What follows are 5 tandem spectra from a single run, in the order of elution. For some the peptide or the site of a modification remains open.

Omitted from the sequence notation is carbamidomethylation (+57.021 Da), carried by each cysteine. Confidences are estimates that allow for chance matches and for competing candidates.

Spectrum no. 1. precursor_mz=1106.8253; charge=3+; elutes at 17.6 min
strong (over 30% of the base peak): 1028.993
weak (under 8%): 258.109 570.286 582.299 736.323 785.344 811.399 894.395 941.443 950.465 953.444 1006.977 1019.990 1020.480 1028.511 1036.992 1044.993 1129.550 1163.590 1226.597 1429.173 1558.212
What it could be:
  GM[Oxidation]P[Oxidation]GSP[Oxidation]GGP[Oxidation]GSDGKP[Oxidation]GPPGSQGESGRP[Oxidation]GPP[Oxidation]GPSGPR (0.15)
  GM[Oxidation]P[Oxidation]GSP[Oxidation]GGP[Oxidation]GSDGKPGPP[Oxidation]GSQGESGRP[Oxidation]GPP[Oxidation]GPSGPR (0.15)
Peak identities (top candidate):
950.47 → y10+
1163.59 → y12+
582.30 → y12++
1036.99 → y22++
1129.55 → y24++

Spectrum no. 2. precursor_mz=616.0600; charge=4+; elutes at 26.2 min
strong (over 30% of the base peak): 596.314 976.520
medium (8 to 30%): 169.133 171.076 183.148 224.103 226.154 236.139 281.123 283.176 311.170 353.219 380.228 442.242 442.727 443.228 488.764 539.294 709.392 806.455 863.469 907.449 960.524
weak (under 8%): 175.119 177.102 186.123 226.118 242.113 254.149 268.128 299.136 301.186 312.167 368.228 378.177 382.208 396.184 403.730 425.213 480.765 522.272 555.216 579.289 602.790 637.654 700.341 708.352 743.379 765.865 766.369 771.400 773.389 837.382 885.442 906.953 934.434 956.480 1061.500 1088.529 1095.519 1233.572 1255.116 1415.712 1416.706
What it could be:
  GPVGPSGPPGKDGTSGHP[Oxidation]GPIGPP[Oxidation]GPR (0.70)
Peak identities:
175.12 → y1+
442.24 → y4+
539.29 → y5+
596.31 → y6+
709.39 → y7+
806.46 → y8+
403.73 → y8++
863.47 → y9+
976.52 → y10+
488.76 → y10++
1415.71 → y15+
708.35 → y15++
765.87 → y16++
906.95 → y19++
254.15 → b3+
311.17 → b4+
602.79 → b14++
1095.52 → b25++
312.17 → y3-NH3+
425.21 → y4-NH3+
522.27 → y5-NH3+
579.29 → y6-NH3+
236.14 → b3-H2O+
226.15 → a3+
283.18 → a4+
171.08 → internal P[Oxidation]G
186.12 → internal GK
224.10 → internal GPS-H2O
242.11 → internal GPS
268.13 → internal P[Oxidation]GP
299.14 → internal GPSG
380.23 → internal PPGK
766.37 → y16++ isotope
907.45 → y19++ isotope
1416.71 → y15+ isotope

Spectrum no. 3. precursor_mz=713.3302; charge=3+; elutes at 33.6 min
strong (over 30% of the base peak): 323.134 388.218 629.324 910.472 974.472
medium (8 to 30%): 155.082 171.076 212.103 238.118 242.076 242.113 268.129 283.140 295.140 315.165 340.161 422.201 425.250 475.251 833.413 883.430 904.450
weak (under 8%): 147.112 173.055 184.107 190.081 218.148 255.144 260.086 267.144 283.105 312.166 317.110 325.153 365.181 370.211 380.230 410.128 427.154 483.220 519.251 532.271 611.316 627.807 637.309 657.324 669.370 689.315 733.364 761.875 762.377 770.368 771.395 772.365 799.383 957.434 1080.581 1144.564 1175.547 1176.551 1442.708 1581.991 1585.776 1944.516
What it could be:
  GSDGQP[Oxidation]GPP[Oxidation]GPPGTAGFPGSP[Oxidation]GAK (0.30)
  GSDGQPGPP[Oxidation]GPP[Oxidation]GTAGFPGSP[Oxidation]GAK (0.25)
  GSDGQP[Oxidation]GPPGPP[Oxidation]GTAGFPGSP[Oxidation]GAK (0.10)
Peak identities (top candidate):
147.11 → y1+
218.15 → y2+
388.22 → y4+
475.25 → y5+
532.27 → y6+
629.32 → y7+
315.17 → y7++
833.41 → y9+
904.45 → y10+
657.32 → y15++
762.38 → y17++
260.09 → b3+
317.11 → b4+
370.21 → y4-H2O+
611.32 → y7-H2O+
242.08 → b3-H2O+
427.15 → b5-H2O+
242.11 → internal PGS
268.13 → internal P[Oxidation]GP
365.18 → internal PP[Oxidation]GP
422.20 → internal P[Oxidation]GPPG
483.22 → internal PGSP[Oxidation]GA
519.25 → internal PP[Oxidation]GPPG

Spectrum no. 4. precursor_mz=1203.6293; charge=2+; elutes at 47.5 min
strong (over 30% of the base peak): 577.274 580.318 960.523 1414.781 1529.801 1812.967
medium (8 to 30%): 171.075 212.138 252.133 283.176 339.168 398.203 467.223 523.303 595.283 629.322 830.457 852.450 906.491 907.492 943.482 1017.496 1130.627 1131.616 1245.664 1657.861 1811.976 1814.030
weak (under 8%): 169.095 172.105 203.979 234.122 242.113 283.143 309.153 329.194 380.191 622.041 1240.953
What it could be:
  GPPGSAGAPGKDGLNGLP[Oxidation]GPIGPPGPR (0.35)
Peak identities:
329.19 → y3+
523.30 → y5+
580.32 → y6+
960.52 → y10+
1130.63 → y12+
1414.78 → y15+
1529.80 → y16+
1811.98 → y19+
906.49 → y19++
252.13 → b3+
309.15 → b4+
467.22 → b6+
595.28 → b8+
830.46 → y9-NH3+
943.48 → y10-NH3+
234.12 → b3-H2O+
577.27 → b8-H2O+
169.10 → internal AP
171.08 → internal P[Oxidation]G
242.11 → internal PGS
283.18 → internal PGK
398.20 → internal PGKD

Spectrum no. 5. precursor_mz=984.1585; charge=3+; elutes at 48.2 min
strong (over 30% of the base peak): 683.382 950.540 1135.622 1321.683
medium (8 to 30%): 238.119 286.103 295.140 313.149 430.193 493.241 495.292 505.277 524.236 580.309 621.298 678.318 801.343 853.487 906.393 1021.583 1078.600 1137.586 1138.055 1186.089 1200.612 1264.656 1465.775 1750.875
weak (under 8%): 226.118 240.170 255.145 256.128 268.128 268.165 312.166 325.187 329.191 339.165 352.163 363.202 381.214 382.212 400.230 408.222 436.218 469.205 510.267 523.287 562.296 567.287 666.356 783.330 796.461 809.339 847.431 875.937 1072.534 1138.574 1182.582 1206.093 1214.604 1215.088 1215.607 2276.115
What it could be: unassigned

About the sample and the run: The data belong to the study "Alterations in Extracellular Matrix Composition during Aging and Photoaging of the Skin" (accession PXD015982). Source species: Homo sapiens. The study examines how intrinsic aging and photoaging change the proteomic composition of the human dermal extracellular matrix. Skin from six donors in two groups (likely young and aged) was sampled at the hip, the inner arm (sun-protected) and the forearm (sun-exposed). Each sample was split into sequential cellular, soluble ECM and insoluble ECM fractions, which were analysed separately. For digestion, trypsin was used. Recorded with HCD fragmentation (instrument: LTQ Orbitrap Velos).